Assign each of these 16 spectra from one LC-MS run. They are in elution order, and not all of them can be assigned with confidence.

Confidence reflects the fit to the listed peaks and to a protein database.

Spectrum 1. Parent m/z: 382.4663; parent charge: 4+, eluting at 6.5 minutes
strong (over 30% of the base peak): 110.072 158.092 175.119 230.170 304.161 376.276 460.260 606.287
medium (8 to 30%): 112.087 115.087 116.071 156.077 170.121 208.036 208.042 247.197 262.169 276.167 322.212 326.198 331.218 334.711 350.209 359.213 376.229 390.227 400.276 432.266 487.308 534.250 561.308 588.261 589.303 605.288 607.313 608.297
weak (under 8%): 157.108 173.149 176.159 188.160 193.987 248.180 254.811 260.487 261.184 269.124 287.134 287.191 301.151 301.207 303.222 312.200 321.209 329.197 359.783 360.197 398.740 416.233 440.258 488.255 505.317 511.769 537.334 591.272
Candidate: [TMT6plex]-HRQQQDEK[TMT6plex] [leaning]
Peak labels: imm. H 110.072, imm. R-NH3 112.087, intact tag 230.170, b_4+++ 260.487, b_2++ 262.169, b_3++ 326.198, y_1 376.276, b_4++ 390.227, y_2-H2O 487.308, y_2 505.317, b_6++ 511.769

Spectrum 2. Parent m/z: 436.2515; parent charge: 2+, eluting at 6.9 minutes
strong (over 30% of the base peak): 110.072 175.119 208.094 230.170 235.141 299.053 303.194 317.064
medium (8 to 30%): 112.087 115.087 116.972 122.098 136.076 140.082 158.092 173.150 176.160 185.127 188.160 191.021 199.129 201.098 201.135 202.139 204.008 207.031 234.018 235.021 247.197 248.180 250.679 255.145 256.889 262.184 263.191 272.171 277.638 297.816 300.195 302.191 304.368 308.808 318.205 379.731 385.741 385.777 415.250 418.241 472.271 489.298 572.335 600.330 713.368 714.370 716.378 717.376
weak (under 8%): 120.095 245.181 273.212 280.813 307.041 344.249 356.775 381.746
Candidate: [TMT6plex]-GGQAGPR [doubtful]
Peak labels: imm. R-NH3 112.087, y_1-NH3 158.092, y_1 175.119, intact tag 230.170, y_2-NH3 255.145, y_2 272.171, b_3 472.271, a_5 572.335, b_5 600.330

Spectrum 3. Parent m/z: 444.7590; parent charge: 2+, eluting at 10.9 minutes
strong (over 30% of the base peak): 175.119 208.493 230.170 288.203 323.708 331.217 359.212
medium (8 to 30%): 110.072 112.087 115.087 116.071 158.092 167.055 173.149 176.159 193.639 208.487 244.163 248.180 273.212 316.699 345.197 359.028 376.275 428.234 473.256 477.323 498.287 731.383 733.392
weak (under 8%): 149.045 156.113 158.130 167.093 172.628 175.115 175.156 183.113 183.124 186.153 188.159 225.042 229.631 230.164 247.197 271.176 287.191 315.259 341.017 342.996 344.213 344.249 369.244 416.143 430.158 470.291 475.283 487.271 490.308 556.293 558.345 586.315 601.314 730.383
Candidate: [TMT6plex]-EGAGGLR [doubtful]
Peak labels: imm. R-NH3 112.087, y_1-NH3 158.092, y_1 175.119, intact tag 230.170, y_2-NH3 271.176, y_2 288.203, a_1 331.217, b_1 359.212, b_3 487.271, b_5 601.314

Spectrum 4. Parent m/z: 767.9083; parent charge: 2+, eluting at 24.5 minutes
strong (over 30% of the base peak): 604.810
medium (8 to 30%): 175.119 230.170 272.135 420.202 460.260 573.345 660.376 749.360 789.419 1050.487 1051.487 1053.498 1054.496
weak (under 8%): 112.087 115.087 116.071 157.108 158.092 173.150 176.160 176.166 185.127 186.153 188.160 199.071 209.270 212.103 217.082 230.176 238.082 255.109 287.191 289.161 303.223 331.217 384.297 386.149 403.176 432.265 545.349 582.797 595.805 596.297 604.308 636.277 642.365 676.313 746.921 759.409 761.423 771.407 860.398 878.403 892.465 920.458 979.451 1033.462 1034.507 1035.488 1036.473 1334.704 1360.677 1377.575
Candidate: unknown

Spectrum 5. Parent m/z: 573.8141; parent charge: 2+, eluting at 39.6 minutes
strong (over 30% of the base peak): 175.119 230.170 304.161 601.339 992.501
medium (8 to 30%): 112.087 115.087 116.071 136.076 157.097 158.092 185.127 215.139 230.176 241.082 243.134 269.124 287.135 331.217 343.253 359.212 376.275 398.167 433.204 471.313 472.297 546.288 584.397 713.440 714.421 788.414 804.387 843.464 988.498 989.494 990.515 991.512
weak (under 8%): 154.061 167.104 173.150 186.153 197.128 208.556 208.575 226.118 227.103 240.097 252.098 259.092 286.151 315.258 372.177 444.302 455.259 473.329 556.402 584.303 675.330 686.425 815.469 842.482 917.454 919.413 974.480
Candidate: [TMT6plex]-ELEIEER [fairly confident]
Modified residues: a TMT 6/10/11-plex tag on the N-terminus; Matched intensity: 59%; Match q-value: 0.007; Order not fixed by the main ion series: none
Peak labels: imm. R-NH3 112.087, y_1-NH3 158.092, y_1 175.119, internal-LE-CO 215.139, intact tag 230.170, internal-EE-H2O 241.082, internal-LE 243.134, internal-EE 259.092, y_2-H2O 286.151, y_2-NH3 287.135, y_2 304.161, a_1 331.217, b_1 359.212, internal-EIE 372.177, y_3 433.204, a_2 444.302, b_2 472.297, y_4 546.288, b_3 601.339, y_5 675.330, a_4 686.425, b_4 714.421, y_6 788.414, a_5 815.469, b_5 843.464

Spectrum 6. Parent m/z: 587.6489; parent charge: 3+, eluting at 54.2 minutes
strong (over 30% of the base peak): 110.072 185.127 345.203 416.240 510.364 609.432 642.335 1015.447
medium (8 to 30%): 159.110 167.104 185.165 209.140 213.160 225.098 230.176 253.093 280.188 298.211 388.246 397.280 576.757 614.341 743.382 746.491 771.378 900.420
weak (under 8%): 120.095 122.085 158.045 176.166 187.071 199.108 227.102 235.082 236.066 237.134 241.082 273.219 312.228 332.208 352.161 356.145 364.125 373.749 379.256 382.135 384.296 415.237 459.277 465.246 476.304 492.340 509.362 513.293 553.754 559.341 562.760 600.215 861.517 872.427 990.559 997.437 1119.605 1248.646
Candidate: no reliable match

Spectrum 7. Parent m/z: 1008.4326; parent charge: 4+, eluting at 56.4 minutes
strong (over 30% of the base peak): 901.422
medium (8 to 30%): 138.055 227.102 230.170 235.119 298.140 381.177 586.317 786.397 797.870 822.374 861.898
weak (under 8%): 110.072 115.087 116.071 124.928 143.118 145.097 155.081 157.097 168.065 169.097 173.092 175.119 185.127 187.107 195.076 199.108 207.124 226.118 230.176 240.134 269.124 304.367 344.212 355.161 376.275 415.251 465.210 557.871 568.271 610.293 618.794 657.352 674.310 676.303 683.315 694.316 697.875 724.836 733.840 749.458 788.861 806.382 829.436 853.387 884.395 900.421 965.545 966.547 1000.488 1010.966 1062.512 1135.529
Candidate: no reliable match

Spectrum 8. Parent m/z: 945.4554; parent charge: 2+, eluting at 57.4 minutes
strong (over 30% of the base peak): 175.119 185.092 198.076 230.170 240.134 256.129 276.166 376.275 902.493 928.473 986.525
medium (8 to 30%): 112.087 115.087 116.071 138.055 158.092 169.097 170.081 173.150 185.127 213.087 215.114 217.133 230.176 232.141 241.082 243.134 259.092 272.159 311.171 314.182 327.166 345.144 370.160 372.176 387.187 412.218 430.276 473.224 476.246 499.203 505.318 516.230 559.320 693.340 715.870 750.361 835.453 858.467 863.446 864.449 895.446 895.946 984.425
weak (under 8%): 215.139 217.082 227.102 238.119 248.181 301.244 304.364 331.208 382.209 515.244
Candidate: not identified

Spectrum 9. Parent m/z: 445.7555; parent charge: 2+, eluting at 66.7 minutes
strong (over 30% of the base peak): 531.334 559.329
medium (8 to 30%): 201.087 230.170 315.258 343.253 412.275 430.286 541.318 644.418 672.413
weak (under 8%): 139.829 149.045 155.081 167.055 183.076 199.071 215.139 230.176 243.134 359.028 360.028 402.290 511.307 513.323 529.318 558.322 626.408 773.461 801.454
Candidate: unassigned

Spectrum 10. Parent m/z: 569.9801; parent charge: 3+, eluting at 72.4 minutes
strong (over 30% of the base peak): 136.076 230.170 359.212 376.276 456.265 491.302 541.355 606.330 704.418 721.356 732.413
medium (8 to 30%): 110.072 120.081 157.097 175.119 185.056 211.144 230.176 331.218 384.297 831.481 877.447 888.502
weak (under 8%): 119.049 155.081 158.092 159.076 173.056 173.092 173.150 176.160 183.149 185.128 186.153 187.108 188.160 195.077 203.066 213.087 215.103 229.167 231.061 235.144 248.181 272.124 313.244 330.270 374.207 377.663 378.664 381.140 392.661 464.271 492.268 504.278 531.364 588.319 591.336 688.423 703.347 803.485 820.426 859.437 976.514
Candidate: [TMT6plex]-EPLYVGVDDDK[TMT6plex] [confident]
Modified residues: a TMT 6/10/11-plex tag on the N-terminus and a TMT 6/10/11-plex tag on K11; Matched intensity: 83%; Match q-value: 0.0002; Order not fixed by the main ion series: L3-Y4
Peak labels: imm. Y 136.076, internal-VG 157.097, internal-PL-CO 183.149, internal-VD-CO 187.108, internal-DD-CO 203.066, internal-PL 211.144, internal-VD 215.103, intact tag 230.170, internal-DD 231.061, internal-GVD 272.124, a_1 331.218, b_1 359.212, internal-PLY 374.207, y_1 376.276, b_2 456.265, y_2 491.302, a_3 541.355, y_3-H2O 588.319, y_3 606.330, y_4-H2O 703.347, a_4 704.418, y_4 721.356, b_4 732.413, a_5 803.485, y_5 820.426, b_5 831.481, y_6-H2O 859.437, y_6 877.447, b_6 888.502, y_7 976.514

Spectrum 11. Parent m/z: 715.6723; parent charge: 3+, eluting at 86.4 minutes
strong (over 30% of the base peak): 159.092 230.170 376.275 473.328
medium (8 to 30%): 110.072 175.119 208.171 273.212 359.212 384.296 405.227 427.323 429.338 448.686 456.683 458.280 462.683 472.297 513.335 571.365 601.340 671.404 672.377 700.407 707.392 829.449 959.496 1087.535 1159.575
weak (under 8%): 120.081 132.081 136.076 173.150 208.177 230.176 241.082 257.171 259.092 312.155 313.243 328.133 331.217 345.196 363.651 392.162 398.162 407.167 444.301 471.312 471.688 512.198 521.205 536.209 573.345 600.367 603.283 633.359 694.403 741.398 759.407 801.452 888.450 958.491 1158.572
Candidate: no confident match

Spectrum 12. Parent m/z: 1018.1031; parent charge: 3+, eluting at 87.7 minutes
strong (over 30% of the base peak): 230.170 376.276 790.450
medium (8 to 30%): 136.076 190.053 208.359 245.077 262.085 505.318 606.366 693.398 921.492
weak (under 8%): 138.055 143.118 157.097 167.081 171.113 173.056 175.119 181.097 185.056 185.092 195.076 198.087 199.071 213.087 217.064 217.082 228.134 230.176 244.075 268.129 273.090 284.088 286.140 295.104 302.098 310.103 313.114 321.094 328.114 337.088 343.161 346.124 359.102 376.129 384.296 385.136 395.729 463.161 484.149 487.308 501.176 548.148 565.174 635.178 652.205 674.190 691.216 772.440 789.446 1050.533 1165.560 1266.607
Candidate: [Acetyl]-M[Oxidation]M[Oxidation]NNSGYSDAGLGLGDETDEMPSTEK[TMT6plex] [confident]
Modified residues: acetylation on the N-terminus, oxidation on M1, oxidation on M2 and a TMT 6/10/11-plex tag on K26; Matched intensity: 86%; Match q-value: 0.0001; Order not fixed by the main ion series: G6-E17
Peak labels: imm. Y 136.076, internal-GL-CO 143.118, internal-PS-CO 157.097, internal-PS-H2O 167.081, internal-GL 171.113, internal-GD 173.056, internal-PS 185.092, b_1 190.053, internal-TD-H2O 199.071, internal-TD 217.082, internal-GLG 228.134, intact tag 230.170, internal-DE 245.077, internal-M[Oxidation]N 262.085, b_2-CH4SO 273.090, internal-GDE-H2O 284.088, internal-LGD 286.140, internal-GDE 302.098, internal-DET-H2O 328.114, b_2 337.088, internal-GLGD 343.161, internal-DET 346.124, internal-M[Oxidation]NN 376.129, y_1 376.276, y_5++ 395.729, internal-M[Oxidation]NNS 463.161, y_2-H2O 487.308, b_4-CH4SO 501.176, y_2 505.318, b_4-NH3 548.148, b_4 565.174, y_3 606.366, b_5-NH3 635.178, b_5 652.205, b_6-H2O 691.216, y_4 693.398, y_5-H2O 772.440, y_5 790.450, y_6 921.492, y_7 1050.533, y_8 1165.560, y_9 1266.607

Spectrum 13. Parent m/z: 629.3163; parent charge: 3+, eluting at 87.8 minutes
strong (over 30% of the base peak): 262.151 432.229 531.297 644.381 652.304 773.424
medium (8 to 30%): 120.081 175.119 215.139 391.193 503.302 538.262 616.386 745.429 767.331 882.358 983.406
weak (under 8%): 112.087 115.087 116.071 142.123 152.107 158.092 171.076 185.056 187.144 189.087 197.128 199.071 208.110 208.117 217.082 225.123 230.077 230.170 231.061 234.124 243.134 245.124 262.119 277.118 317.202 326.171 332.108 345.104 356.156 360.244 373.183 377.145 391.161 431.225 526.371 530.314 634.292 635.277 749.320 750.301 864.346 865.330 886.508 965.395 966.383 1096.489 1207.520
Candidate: not identified

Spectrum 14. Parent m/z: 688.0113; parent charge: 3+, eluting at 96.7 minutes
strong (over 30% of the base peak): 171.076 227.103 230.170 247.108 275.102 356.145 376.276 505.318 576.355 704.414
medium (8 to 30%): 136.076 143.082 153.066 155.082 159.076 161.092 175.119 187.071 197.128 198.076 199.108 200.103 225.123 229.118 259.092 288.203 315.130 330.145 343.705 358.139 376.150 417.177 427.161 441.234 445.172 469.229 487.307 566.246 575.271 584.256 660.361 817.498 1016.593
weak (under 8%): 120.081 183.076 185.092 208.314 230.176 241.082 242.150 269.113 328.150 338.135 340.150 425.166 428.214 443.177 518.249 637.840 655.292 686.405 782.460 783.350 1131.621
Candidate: no reliable match

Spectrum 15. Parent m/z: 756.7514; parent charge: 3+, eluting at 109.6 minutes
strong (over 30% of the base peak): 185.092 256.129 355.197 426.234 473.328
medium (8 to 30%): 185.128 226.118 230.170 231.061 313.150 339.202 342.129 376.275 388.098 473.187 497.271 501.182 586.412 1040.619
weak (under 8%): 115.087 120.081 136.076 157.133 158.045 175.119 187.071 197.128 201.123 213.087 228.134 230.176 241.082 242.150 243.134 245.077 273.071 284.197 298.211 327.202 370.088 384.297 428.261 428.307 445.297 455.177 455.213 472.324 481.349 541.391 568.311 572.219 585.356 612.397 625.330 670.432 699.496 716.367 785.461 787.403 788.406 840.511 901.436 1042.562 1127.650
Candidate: not identified

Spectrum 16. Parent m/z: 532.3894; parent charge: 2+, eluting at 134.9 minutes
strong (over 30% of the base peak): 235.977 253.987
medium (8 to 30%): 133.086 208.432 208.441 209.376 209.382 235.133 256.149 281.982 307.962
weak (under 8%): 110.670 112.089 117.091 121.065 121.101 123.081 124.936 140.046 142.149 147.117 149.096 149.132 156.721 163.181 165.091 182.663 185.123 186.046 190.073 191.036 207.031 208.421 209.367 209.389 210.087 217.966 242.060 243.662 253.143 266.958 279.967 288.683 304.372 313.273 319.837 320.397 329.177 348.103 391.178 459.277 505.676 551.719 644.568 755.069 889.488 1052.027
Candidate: no reliable match

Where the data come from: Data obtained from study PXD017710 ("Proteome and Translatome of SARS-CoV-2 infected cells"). organism=Homo sapiens. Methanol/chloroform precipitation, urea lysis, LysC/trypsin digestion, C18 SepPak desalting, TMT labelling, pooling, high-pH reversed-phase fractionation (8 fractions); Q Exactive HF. Experimental condition: run type: fraction series; material: cells; fraction: 1. Proteolysis was carried out with trypsin. MS2 spectra: HCD, acquired on Q Exactive HF.